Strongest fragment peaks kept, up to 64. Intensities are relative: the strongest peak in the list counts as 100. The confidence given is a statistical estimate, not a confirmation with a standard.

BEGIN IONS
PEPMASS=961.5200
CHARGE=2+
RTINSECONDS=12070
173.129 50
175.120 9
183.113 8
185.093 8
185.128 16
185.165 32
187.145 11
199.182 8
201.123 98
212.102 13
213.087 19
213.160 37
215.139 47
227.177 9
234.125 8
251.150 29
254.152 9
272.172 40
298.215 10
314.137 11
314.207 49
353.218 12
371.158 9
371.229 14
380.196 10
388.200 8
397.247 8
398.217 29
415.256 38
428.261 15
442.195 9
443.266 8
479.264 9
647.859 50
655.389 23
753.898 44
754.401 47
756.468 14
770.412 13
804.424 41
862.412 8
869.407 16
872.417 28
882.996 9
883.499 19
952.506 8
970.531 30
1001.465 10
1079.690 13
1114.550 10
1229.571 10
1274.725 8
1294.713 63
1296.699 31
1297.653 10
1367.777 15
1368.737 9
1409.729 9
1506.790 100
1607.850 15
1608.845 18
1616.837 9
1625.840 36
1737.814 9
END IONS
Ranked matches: {"TVITPDPNLSIDQVGVPR picked at isotope +1": "90%"}
PTMs: none
Elemental formula: C84H141N23O28
Theoretical neutral mass: 1920.0316 Da
Matched intensity: 70%
Bonds covered: 12 of 17
Organism: Homo sapiens
Measured neutral mass: 1921.025 Da (M+1 peak)
Order not fixed by the main ion series: T1-V2, P7-L9, Q13-V14, G15-V16
Fragment assignments: 1506.790 (y14), 201.123 (b2), 1294.713 (y12), 173.129 (a2), 647.859 (y12++), 314.207 (b3), 215.139 (IT internal), 754.401 (y14++ isotope), 753.898 (y14++), 804.424 (y15++), 272.172 (y2), 415.256 (b4), 213.160 (VI internal), 185.165 (VI-CO internal), 970.531 (y9), 655.389 (y6), 213.087 (PD internal), 883.499 (y8), 1608.845 (y15 isotope), 1607.850 (y15), 428.261 (y4), 212.102 (PN internal), 770.412 (y7), 353.218 (VGVP internal), 187.145 (IT-CO internal), 314.137 (TPD internal), 254.152 (GVP internal), 1409.729 (y13), 175.120 (y1), 952.506 (prec-NH3++), 397.247 (b4-H2O), 183.113 (b2-H2O), 185.093 (PD-CO internal)

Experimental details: The sample was obtained from Homo sapiens. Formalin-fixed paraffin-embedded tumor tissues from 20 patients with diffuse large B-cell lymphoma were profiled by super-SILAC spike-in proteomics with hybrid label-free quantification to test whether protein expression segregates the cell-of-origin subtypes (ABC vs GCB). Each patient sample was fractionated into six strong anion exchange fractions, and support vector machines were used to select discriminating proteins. Sample conditions: material: formalin-fixed paraffin-embedded tumor tissue; clinical group: diffuse large B-cell lymphoma; mixed: patient tumor and super-SILAC cell line standard; extract: tryptic peptides, strong anion exchange fractionation. The proteins were cleaved with trypsin. Precursors were fragmented using HCD.